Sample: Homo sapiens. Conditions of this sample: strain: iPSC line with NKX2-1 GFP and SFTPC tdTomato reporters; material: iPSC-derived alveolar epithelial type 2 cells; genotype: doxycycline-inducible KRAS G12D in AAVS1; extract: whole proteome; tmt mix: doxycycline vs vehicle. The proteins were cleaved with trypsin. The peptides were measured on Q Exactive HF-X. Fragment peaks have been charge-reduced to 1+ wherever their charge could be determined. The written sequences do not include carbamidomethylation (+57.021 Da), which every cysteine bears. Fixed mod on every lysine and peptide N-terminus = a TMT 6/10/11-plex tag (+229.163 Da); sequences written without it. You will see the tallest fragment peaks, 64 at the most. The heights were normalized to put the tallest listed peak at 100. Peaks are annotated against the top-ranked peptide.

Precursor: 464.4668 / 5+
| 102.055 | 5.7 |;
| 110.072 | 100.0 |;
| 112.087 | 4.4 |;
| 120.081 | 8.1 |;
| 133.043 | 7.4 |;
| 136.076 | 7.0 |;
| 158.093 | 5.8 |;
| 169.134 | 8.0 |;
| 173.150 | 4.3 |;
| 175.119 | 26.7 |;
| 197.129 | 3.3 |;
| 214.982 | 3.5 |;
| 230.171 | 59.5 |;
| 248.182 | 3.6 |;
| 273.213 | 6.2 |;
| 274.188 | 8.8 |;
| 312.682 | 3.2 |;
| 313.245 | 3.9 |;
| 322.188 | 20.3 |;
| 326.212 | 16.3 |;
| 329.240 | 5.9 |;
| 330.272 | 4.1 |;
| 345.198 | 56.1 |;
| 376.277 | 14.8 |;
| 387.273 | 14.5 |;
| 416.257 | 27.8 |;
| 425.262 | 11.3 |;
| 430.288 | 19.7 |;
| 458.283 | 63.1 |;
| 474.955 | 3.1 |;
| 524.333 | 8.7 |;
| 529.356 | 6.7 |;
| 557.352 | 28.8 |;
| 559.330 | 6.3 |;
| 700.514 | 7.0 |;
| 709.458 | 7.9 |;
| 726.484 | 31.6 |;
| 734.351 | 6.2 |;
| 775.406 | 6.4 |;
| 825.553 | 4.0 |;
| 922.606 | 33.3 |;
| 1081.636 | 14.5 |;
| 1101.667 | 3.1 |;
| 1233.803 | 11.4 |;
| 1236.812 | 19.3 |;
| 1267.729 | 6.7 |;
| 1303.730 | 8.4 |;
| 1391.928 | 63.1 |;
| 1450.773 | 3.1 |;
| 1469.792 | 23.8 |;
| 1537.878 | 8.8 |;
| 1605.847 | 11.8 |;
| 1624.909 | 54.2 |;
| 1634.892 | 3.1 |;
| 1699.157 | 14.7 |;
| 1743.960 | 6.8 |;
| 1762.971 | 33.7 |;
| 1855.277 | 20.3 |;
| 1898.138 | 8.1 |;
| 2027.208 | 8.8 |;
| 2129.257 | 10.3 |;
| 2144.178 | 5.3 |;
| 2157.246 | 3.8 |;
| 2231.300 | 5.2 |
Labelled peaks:
immonium H 110.07
b2 458.28
whole tag 230.17
b1 345.20
y9 1624.91
b3 557.35
y1 175.12
y2 322.19
a2 430.29
y8 1537.88
immonium F 120.08
y10-H2O 1743.96
a3 529.36
y1-NH3 158.09
immonium E 102.06
immonium R-NH3 112.09
y7+++ 474.96
Candidate sequences: {"DLVHSN[Deamidated]KKEQEFR": "90%", "DLVHSNKKEQ[Deamidated]EFR": "5%"}
The peaks do not settle the modification site.
Chemical formula: C94[13C]12H171N24[15N]3O30; Calculated mass: 2317.2999 Da; Error: -1.0 ppm; Backbone bonds with an ion: 8 of 12; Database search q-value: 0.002; Protein match: Thyroid hormone receptor-associated protein 3 (THRAP3, Q9Y2W1); Protein positions: 596-608; Residues whose order the peaks leave open: K7-E11